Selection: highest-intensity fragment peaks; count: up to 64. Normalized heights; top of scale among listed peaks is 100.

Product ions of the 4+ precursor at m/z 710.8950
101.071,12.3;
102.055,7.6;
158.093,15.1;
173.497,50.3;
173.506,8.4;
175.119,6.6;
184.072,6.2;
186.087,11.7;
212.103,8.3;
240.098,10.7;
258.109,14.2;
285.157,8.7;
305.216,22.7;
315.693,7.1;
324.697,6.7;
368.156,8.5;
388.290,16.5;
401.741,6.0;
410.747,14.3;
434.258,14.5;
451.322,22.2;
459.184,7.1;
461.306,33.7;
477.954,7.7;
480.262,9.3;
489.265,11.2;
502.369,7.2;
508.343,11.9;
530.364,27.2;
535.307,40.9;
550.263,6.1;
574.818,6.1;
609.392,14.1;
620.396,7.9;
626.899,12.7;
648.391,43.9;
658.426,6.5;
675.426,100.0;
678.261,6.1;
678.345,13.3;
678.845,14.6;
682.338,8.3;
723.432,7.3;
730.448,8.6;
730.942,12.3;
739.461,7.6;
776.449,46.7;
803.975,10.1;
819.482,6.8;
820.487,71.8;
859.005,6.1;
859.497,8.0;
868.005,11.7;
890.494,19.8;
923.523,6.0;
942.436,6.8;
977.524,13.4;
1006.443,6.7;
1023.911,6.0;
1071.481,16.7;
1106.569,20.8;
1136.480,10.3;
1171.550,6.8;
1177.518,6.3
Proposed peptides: {"[TMTpro]-ETLQNSEQEQPK[TMTpro]PNTGK[TMTpro]": 0.99}
Mods: a TMTpro tag on the N-terminus, a TMTpro tag on K12 and a TMTpro tag on K17
Formula: C103[13C]21H205N27[15N]6O41
Calculated monoisotopic mass: 2839.5497 Da
Intensity explained: 67%
Protein match: Leucine-rich repeat flightless-interacting protein 1 (Lrrfip1, Q3UZ39)
Protein's organism: Mus musculus
Measured neutral mass: 2839.551 Da
Identified fragments: y1 at 451.322 | y2 at 508.343 | y3 at 609.392 | y4 at 723.432 | y5 at 820.487 | y5++ at 410.747 | y6++ at 626.899 | y7++ at 675.426 | y8++ at 739.461 | y9++ at 803.975 | y10++ at 868.005 | b1 at 434.258 | b2 at 535.307 | b3 at 648.391 | b4 at 776.449 | b5 at 890.494 | b6 at 977.524 | b7 at 1106.569 | y5-H2O++ at 401.741 | y8-H2O++ at 730.448 | y8-NH3++ at 730.942 | y10-H2O++ at 859.005 | y10-NH3++ at 859.497 | y11-H2O++ at 923.523 | a3 at 620.396 | int(PN) at 212.103 | int(EQ-H2O) at 240.098 | int(EQ) at 258.109 | int(QNSE) at 459.184 | int(PK[TMTpro]-CO) at 502.369 | int(PK[TMTpro]) at 530.364 | int(QPK[TMTpro]) at 658.426 | immonium Q at 101.071 | immonium E at 102.055 | tag ion at 305.216

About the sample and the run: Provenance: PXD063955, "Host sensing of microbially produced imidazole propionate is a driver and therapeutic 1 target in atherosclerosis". Species of origin: Mus musculus. The proteins were cleaved with trypsin. Spectra were acquired by HCD fragmentation; the instrument was Orbitrap Fusion.